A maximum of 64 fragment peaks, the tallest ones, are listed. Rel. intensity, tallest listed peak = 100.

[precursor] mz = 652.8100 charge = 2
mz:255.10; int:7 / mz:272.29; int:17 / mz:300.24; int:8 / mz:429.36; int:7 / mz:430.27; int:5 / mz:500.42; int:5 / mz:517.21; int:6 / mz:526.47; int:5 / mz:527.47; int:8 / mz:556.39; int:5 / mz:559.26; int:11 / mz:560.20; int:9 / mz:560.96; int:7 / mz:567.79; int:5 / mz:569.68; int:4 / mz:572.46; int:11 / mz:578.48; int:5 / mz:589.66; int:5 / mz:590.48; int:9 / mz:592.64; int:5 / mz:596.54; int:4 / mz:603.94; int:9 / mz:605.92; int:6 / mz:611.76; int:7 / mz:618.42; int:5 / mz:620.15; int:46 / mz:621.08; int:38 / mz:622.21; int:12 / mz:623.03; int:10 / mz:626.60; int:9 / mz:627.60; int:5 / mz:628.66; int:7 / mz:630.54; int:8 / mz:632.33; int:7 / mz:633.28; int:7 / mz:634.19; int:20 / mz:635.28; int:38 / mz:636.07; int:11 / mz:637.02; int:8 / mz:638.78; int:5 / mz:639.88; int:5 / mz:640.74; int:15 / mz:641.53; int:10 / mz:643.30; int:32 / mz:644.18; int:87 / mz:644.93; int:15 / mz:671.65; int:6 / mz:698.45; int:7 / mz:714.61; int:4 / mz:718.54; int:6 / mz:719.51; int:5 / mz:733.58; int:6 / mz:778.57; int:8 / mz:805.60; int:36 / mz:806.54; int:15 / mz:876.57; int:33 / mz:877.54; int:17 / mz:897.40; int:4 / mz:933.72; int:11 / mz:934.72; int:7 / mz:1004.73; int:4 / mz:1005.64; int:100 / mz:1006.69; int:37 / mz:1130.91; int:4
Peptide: WIEASQEQDAK (99%)
PTMs: none | Calculated monoisotopic mass: 1303.6044 Da | Precursor error: +0.8 ppm | Bond coverage: 5 of 10 | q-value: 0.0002
Explained peaks: {"272.29": "a2", "300.24": "b2", "429.36": "b3", "500.42": "b4", "572.46": "y5-H2O", "590.48": "y5", "644.18": "prec-H2O^2", "698.45": "b6-NH3", "718.54": "y6", "805.60": "y7", "806.54": "y7 M+1", "876.57": "y8", "877.54": "y8 M+1", "1005.64": "y9", "1006.69": "y9 M+1"}

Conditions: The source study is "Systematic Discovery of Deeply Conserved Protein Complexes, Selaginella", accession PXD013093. The sample derives from Selaginella moellendorffii. The sample: run type: fraction series; material: green tissue; extract: native protein extract, size exclusion chromatography; fraction: SEC fraction 05. The proteins had been digested by trypsin. Recorded on Orbitrap Fusion Lumos. Expect fragment mass errors of up to 0.5 m/z.